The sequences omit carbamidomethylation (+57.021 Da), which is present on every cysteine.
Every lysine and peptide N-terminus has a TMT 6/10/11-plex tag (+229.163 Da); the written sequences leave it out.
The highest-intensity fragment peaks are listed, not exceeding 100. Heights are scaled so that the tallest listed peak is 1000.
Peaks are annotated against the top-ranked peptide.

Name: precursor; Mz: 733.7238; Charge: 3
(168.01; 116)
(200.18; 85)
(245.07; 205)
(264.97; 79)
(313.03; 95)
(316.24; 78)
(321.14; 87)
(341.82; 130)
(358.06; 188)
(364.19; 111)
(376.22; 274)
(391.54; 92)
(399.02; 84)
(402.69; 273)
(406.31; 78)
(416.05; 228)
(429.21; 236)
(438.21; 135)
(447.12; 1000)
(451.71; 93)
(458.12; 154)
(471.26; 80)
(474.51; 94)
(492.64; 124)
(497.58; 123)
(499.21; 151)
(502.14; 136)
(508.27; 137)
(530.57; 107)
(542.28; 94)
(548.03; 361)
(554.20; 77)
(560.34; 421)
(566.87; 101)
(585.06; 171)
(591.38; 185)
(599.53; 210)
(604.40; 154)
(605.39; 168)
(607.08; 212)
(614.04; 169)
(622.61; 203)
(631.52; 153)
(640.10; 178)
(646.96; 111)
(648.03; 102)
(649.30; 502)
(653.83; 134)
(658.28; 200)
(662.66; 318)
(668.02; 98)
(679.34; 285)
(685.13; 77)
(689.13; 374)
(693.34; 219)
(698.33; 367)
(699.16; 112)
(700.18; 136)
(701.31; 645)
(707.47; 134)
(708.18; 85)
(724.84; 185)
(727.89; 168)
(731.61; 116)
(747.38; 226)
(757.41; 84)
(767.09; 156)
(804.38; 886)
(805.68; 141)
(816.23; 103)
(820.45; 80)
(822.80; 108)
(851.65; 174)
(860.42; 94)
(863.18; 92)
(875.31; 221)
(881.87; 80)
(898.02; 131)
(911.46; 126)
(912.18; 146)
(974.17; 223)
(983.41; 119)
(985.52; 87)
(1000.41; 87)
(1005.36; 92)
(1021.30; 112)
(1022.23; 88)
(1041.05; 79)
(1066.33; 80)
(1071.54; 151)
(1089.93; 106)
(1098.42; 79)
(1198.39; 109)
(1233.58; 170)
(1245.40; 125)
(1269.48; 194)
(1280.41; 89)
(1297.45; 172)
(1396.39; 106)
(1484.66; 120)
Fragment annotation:
447.12: y2
804.38: y5
701.31: precursor-H3PO4(3+)
649.30: b10-H3PO4(2+)
560.34: y3
689.13: b10-H2O(2+) or y4-H2O
698.33: b10(2+)
548.03: b7(2+)
662.66: b9(2+)
376.22: y1
875.31: y6
358.06: y1-H2O or a1
640.10: b3
1233.58: y9
614.04: b9-H3PO4(2+)
727.89: precursor-H2O(3+)
499.21: b7-H3PO4(2+)
502.14: y7(2+)
707.47: y4
542.28: b3-H3PO4 or y3-H2O
1098.42: b8-H3PO4
Top candidate: RSS[Phospho]PTQETQAPFIAK, probability 0.80; RS[Phospho]SPTQETQAPFIAK, probability 0.20
The peaks do not settle the modification site.
Neutral mass: 2198.150 Da

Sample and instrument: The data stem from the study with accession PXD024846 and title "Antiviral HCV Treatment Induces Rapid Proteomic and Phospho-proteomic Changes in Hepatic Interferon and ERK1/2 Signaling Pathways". The sample under study is from Homo sapiens. Experimental condition: material: liver biopsy; clinical group: chronic hepatitis C virus infection; treatment: before and after direct-acting antiviral therapy mixed in TMT plex. The mass spectrometer was Orbitrap Fusion. Fragment masses are of low resolution, good to about 0.5 m/z.